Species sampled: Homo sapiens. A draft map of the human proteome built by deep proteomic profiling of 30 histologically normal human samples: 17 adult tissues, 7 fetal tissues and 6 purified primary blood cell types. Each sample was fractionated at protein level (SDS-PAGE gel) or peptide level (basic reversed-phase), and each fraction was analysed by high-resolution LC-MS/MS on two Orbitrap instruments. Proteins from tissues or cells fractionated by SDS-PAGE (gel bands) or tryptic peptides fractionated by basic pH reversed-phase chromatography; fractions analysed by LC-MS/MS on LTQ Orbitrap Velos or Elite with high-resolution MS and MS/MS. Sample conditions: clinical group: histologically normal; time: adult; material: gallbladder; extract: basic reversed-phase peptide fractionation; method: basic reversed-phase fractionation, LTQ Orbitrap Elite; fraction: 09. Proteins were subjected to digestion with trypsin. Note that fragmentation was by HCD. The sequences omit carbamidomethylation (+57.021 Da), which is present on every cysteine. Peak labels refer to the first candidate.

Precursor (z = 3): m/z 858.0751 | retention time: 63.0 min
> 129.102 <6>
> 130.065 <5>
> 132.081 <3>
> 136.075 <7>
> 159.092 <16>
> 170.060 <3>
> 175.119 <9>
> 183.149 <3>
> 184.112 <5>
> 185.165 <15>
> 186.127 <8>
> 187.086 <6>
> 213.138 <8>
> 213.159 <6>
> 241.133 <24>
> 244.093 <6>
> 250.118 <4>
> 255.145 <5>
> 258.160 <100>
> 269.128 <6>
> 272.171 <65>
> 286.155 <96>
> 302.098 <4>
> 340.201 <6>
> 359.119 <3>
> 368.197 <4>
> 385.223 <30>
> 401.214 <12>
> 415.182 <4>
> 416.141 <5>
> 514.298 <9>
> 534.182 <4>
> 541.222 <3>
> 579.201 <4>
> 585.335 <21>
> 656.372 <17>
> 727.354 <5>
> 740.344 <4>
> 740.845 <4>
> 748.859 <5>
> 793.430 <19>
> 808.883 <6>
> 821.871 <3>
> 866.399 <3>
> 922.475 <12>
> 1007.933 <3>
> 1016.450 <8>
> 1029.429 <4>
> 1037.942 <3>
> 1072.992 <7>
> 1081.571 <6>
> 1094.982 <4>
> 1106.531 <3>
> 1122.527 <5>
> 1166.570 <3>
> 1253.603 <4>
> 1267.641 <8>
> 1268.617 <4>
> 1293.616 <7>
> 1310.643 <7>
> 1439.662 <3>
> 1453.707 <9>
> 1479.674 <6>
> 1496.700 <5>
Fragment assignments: imm(Y) (136.075), imm(W) (159.092), y1 (175.119), internal-VI-CO (185.165), internal-VI (213.159), internal-EN (244.093), y2-NH3 (255.145), a2 (258.160), y2 (272.171), b2 (286.155), internal-GDE (302.098), internal-DEN (359.119), b3 (385.223), y3 (401.214), internal-IGDE (415.182), internal-GDEN (416.141), y4 (514.298), y5 (585.335), y6 (656.372), y14-NH3^2 (740.344), y14-NH3^2 iso1 (740.845), y14^2 (748.859), y7 (793.430), y15-NH3^2 (821.871), y8 (922.475), y12-NH3 (1293.616), y12 (1310.643), y14-NH3 (1479.674), y14 (1496.700)
Interpretation: WVVIGDENYGEGSSR[+0.9840]EHAALEPR
Est. probability: 99%
Modified residues: citrullination on R15
Chemical formula: C111H166N32O39
Theoretical neutral mass: 2571.1990 Da
Intensity explained: 72%
Bond coverage: 12 of 22
Protein: Aconitate hydratase, mitochondrial (ACO2, Q99798)
Position in protein: 657-679
Precursor neutral mass: 2571.203 Da